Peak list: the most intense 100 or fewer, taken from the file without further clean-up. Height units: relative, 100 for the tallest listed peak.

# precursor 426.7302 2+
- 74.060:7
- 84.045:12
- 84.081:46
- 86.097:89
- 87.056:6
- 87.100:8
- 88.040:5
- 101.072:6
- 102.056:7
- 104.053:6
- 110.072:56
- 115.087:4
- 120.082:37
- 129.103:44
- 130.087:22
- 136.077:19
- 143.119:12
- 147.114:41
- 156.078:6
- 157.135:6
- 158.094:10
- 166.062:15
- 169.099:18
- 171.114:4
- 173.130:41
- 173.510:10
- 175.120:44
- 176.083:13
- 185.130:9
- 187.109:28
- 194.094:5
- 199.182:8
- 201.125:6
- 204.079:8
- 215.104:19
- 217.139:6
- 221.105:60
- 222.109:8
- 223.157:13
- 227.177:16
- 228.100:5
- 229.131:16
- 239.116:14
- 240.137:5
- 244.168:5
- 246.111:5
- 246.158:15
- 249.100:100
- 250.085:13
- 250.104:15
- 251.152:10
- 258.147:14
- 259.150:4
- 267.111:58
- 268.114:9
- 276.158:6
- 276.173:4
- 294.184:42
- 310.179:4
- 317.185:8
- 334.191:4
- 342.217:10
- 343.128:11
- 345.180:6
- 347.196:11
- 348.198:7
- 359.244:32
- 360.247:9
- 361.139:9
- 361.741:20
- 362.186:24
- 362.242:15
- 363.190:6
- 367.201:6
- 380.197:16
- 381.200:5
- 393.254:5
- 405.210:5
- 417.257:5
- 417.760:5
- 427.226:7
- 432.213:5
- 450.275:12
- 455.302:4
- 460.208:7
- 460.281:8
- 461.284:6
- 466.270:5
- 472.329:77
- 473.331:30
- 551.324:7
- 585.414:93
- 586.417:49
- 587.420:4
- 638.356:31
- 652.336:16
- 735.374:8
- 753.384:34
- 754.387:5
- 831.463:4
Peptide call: SLGEVGYK [99%]
Modified residues: none | Chemical formula: C38H61N9O13 | Matched intensity: 22% | Cleavages seen: 6 of 7 | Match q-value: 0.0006 | Protein: High-affinity glutamine permease (GNP1, P48813) | Position in protein: 543-550 | Species: Saccharomyces cerevisiae | Order not fixed by the main ion series: S1-L2
Labelled peaks:
imm. E-H2O: 84.045
imm. K-NH3: 84.081
imm. L/I: 86.097
imm. L/I M+1: 87.100
imm. E: 102.056
y1-H2O: 129.103
y1-NH3: 130.087
imm. Y: 136.077
y1: 147.114
a2: 173.130
b2: 201.125
b3-H2O: 240.137
b3: 258.147
b3 M+1: 259.150
y2: 310.179
y3: 367.201
y4: 466.270
y6: 652.336
Probably mixed in: EHLLLAR/2 at m/z 426.26, with y1 175.120, y2 246.158, b2 267.111, y3 359.244, b3 380.197, y4 472.329, y5 585.414

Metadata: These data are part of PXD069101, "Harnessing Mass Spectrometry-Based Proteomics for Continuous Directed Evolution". Organism(s): Saccharomyces cerevisiae. Sample details: method: nano C18 LC, Orbitrap Fusion DDA, label-free. For digestion, trypsin was used. For these spectra the fragmentation method was HCD.